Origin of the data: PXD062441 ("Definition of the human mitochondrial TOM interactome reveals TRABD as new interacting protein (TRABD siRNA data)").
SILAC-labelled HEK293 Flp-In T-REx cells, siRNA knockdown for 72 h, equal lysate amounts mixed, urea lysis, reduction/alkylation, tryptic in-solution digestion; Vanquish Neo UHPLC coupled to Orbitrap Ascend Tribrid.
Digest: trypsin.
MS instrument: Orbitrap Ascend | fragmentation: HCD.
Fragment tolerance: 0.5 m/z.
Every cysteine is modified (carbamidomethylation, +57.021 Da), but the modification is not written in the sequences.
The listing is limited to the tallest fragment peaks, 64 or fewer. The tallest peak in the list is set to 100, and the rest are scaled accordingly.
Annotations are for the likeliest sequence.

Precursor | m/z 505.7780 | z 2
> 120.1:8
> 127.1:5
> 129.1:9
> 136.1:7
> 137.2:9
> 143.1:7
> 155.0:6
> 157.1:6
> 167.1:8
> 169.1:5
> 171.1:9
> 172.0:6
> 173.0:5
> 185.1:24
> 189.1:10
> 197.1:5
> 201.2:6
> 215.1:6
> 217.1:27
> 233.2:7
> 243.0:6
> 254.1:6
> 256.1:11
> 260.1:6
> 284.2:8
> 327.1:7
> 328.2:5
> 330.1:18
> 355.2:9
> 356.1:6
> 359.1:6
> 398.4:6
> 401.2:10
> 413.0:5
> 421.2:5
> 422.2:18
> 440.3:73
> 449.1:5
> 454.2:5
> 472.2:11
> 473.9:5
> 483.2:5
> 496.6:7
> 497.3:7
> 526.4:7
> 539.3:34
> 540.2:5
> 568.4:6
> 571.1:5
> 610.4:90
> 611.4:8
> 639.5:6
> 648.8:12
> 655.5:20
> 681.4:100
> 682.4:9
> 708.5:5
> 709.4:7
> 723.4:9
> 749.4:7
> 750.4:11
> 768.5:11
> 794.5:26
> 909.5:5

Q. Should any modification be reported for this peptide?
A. Modified: yes (a heavy SILAC label on R10).

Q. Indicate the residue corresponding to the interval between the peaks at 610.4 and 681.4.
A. Subtraction gives 71.0, which matches the residue mass of alanine (A) (71.0).

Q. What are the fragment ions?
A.
- y1 +R[+10.0083], 185.1
- y4 +PAS, 440.3
- y5 +V, 539.3
- y6 +A, 610.4
- y7 +A, 681.4
- y8 +L, 794.5
- y9 +D, 909.5
- b2 +TD, 217.1
- b3 +L, 330.1
- b4 +A, 401.2
- b5 +A, 472.2
- y1-18, 167.1
- y4-18, 422.2
- b5-18, 454.2
- a2, 189.1
- y5 13C, 540.2
- y6 13C, 611.4
- y7 13C, 682.4

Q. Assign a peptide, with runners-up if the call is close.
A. TDLAAVPASR[+10.0083]
Certainty: near certain, 99%

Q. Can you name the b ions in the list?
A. b2, b3, b4 and b5.

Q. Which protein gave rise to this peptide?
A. Isovaleryl-CoA dehydrogenase, mitochondrial (IVD, P26440), residues 214 to 223.

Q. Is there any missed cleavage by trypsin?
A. There are none.